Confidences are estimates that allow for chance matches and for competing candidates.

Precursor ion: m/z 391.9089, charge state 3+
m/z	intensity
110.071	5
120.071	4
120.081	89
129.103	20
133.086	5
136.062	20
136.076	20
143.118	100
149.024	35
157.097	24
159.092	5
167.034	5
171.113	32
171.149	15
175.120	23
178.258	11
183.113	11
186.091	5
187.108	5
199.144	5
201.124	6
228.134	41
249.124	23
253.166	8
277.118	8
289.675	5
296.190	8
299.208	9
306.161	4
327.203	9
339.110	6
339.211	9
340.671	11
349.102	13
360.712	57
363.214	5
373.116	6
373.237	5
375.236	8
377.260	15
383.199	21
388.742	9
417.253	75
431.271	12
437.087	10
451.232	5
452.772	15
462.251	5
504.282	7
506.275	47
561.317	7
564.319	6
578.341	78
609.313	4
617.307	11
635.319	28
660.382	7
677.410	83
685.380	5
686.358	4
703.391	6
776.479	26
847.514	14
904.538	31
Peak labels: 120.081 (F immonium), 129.103 (VG-CO internal), 143.118 (a2), 157.097 (VG internal), 171.113 (b2), 171.149 (VV-CO internal), 175.120 (y1), 199.144 (VV internal), 228.134 (VGA internal), 289.675 (y4++), 299.208 (a4), 327.203 (b4), 339.211 (y5++), 388.742 (y6++), 417.253 (AVVF internal), 431.271 (y3), 452.772 (y8++), 561.317 (y4-NH3), 578.341 (y4), 660.382 (y5-NH3), 677.410 (y5), 776.479 (y6), 847.514 (y7), 904.538 (y8)
Possible peptides:
#1 AVVGAVVFQKR (prob. 99%)
PTMs: none | Calculated mass: 1172.7030 Da | Matched intensity: 61% | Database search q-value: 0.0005 | From protein: Vesicular integral-membrane protein VIP36 (LMAN2, Q12907) | Location: 338-348 | Organism: Homo sapiens | Order not fixed by the main ion series: A1-V2, Q9-K10

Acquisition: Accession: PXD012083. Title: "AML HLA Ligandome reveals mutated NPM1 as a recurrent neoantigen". Organism: Homo sapiens. Sample details: clinical group: acute myeloid leukemia; extract: HLA-bound peptides (immunoprecipitation). Digestion protocol: none (no protease). MS2 fragmentation method: HCD.